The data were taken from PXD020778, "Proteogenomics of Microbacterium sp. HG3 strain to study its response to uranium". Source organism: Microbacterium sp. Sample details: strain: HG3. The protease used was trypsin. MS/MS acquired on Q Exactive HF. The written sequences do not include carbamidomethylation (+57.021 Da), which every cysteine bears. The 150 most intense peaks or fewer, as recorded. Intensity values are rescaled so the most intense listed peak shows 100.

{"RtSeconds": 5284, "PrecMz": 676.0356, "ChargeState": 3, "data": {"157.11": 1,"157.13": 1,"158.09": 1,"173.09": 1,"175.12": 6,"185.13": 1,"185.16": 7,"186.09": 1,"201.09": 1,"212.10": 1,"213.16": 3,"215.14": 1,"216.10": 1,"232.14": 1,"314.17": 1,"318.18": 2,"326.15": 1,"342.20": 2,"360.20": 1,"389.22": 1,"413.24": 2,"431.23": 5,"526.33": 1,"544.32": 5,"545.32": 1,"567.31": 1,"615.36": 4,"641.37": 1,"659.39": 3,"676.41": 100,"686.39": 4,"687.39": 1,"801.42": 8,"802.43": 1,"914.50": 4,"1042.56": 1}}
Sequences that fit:
1. VLEALTAANTQIDAAIAQGR | 0.99
Modifications: none
Precursor mass error: -0.2 ppm
Bond coverage: 14 of 19
Measured neutral mass: 2025.085 Da
Residues whose order the peaks leave open: V1-L2, T6-T10
What each peak is: 157.11 [y(1)-H2O]; 157.13 [AL-CO internal]; 158.09 [y(1)-NH3]; 173.09 [TA internal]; 175.12 [y(1)]; 185.13 [AL internal]; 185.16 [a(2)]; 186.09 [AN internal]; 201.09 [EA internal]; 213.16 [b(2)]; 215.14 [LT internal]; 216.10 [NT internal]; 232.14 [y(2)]; 314.17 [LEA internal]; 342.20 [b(3)]; 360.20 [y(3)]; 413.24 [b(4)]; 431.23 [y(4)]; 526.33 [b(5)]; 544.32 [y(5)]; 615.36 [y(6)]; 686.39 [y(7)]; 687.39 [y(7) iso1]; 801.42 [y(8)]; 802.43 [y(8) iso1]; 914.50 [y(9)]; 1042.56 [y(10)]